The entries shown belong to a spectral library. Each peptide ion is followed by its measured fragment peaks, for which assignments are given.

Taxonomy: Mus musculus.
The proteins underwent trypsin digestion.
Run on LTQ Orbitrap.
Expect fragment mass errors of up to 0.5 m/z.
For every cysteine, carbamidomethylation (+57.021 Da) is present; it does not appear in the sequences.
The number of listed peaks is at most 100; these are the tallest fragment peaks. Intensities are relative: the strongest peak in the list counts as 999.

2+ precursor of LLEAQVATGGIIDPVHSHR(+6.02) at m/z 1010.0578
| 397.22 | 14 |
| 405.35 | 43 | "y3"
| 407.31 | 19 |
| 481.36 | 13 |
| 542.47 | 52 |
| 555.35 | 16 |
| 568.38 | 25 |
| 569.49 | 13 |
| 637.42 | 16 |
| 654.35 | 24 | "b6"
| 677.51 | 18 |
| 680.31 | 15 |
| 681.34 | 13 |
| 698.33 | 21 |
| 719.83 | 20 |
| 720.48 | 60 | "y6-18"
| 721.42 | 35 |
| 725.35 | 24 | "b7"
| 733.32 | 17 |
| 737.87 | 98 |
| 738.49 | 999 | "y6"
| 739.46 | 234 | "y6 13C"
| 788.60 | 15 |
| 794.50 | 16 |
| 808.37 | 30 | "b8-18"
| 809.52 | 16 |
| 812.52 | 16 |
| 826.45 | 22 | "b8"
| 827.46 | 15 | "b8 13C"
| 829.60 | 20 |
| 830.47 | 15 |
| 832.46 | 41 | "y16^2"
| 833.24 | 30 |
| 836.55 | 14 |
| 847.51 | 18 |
| 853.46 | 127 | "y7"
| 854.44 | 36 | "y7 13C"
| 865.39 | 25 | "b9-18"
| 866.45 | 23 |
| 883.50 | 17 |
| 888.41 | 21 |
| 897.23 | 49 |
| 919.63 | 27 |
| 920.65 | 25 |
| 922.43 | 20 |
| 929.46 | 14 |
| 937.77 | 37 |
| 938.64 | 38 |
| 940.42 | 52 | "b10"
| 941.47 | 19 | "b10 13C"
| 944.29 | 14 |
| 947.49 | 14 |
| 948.54 | 16 |
| 955.98 | 27 |
| 962.32 | 19 |
| 963.46 | 15 |
| 964.66 | 17 |
| 965.44 | 94 |
| 966.52 | 173 | "y8"
| 967.48 | 109 | "y8 13C"
| 973.63 | 21 |
| 974.62 | 44 |
| 980.32 | 27 |
| 983.80 | 15 |
| 985.70 | 16 |
| 986.45 | 22 |
| 991.70 | 137 |
| 992.66 | 259 |
| 993.59 | 101 |
| 995.39 | 20 |
| 1001.24 | 103 | "prec-18^2"
| 1035.59 | 43 | "b11-18"
| 1036.59 | 26 |
| 1053.39 | 99 | "b11"
| 1054.48 | 32 | "b11 13C"
| 1079.55 | 34 | "y9"
| 1136.59 | 62 | "y10"
| 1137.75 | 37 | "y10 13C"
| 1148.52 | 23 | "b12-18"
| 1166.68 | 48 | "b12"
| 1167.64 | 19 | "b12 13C"
| 1193.50 | 134 | "y11"
| 1194.74 | 52 |
| 1263.51 | 46 |
| 1264.67 | 35 |
| 1281.46 | 125 | "b13"
| 1282.51 | 71 | "b13 13C"
| 1294.56 | 112 | "y12"
| 1295.61 | 49 | "y12 13C"
| 1365.80 | 125 | "y13"
| 1366.72 | 93 | "y13 13C"
| 1446.93 | 14 |
| 1464.64 | 35 | "y14"
| 1465.73 | 22 | "y14 13C"
| 1477.73 | 15 |
| 1614.89 | 43 | "b16"
| 1615.80 | 33 | "b16 13C"
| 1702.80 | 22 |
| 1838.85 | 43 | "b18"
| 1839.89 | 38 | "b18 13C"
Probability: 0.99

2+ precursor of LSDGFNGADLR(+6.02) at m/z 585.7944
| 181.07 | 67 |
| 201.15 | 30 | "b2"
| 205.20 | 26 |
| 215.10 | 33 |
| 233.36 | 85 |
| 234.42 | 28 |
| 250.12 | 114 |
| 251.42 | 29 |
| 286.12 | 32 |
| 293.52 | 58 |
| 294.32 | 386 | "y2"
| 298.14 | 26 | "b3-18"
| 316.02 | 42 |
| 318.33 | 69 |
| 333.95 | 111 |
| 340.35 | 41 |
| 362.17 | 38 |
| 378.92 | 48 |
| 383.34 | 30 |
| 387.54 | 27 |
| 405.33 | 64 |
| 406.99 | 75 |
| 409.35 | 53 | "y3"
| 411.17 | 28 |
| 412.44 | 32 |
| 414.05 | 46 |
| 423.35 | 26 |
| 426.15 | 32 |
| 430.18 | 42 |
| 455.48 | 35 |
| 457.42 | 26 |
| 468.46 | 75 |
| 470.62 | 40 |
| 471.68 | 71 |
| 475.46 | 41 |
| 477.34 | 53 |
| 480.58 | 47 |
| 486.22 | 53 |
| 500.17 | 39 |
| 501.94 | 50 |
| 520.72 | 122 |
| 529.29 | 144 | "y10^2"
| 537.46 | 324 | "y5"
| 541.76 | 53 |
| 542.56 | 56 |
| 548.15 | 59 |
| 550.46 | 52 |
| 555.42 | 44 |
| 557.22 | 63 |
| 563.91 | 128 |
| 565.58 | 82 |
| 567.17 | 195 |
| 568.61 | 232 |
| 574.21 | 130 |
| 574.93 | 73 |
| 576.43 | 176 |
| 577.08 | 260 | "prec-18^2"
| 609.30 | 82 |
| 616.23 | 59 |
| 617.06 | 95 |
| 621.39 | 58 |
| 634.24 | 86 | "b6"
| 651.40 | 256 | "y6"
| 654.11 | 25 |
| 665.19 | 67 |
| 667.70 | 35 |
| 691.33 | 56 | "b7"
| 700.30 | 35 |
| 722.86 | 112 |
| 729.24 | 41 |
| 730.97 | 57 |
| 735.44 | 34 |
| 739.84 | 999 |
| 746.46 | 48 |
| 748.21 | 62 |
| 762.37 | 38 | "b8"
| 781.46 | 28 |
| 798.52 | 145 | "y7"
| 821.44 | 130 |
| 826.11 | 140 |
| 827.31 | 29 |
| 836.46 | 28 |
| 854.50 | 78 |
| 855.67 | 86 | "y8"
| 856.34 | 26 |
| 859.43 | 233 | "b9-18"
| 861.59 | 58 |
| 863.32 | 26 |
| 877.47 | 209 | "b9"
| 878.18 | 31 |
| 885.06 | 31 |
| 937.94 | 38 |
| 950.70 | 35 |
| 953.17 | 28 |
| 970.16 | 56 |
| 970.85 | 101 |
| 971.52 | 104 |
| 973.65 | 26 |
| 985.75 | 36 |
| 990.48 | 42 | "b10"
Probability: 0.99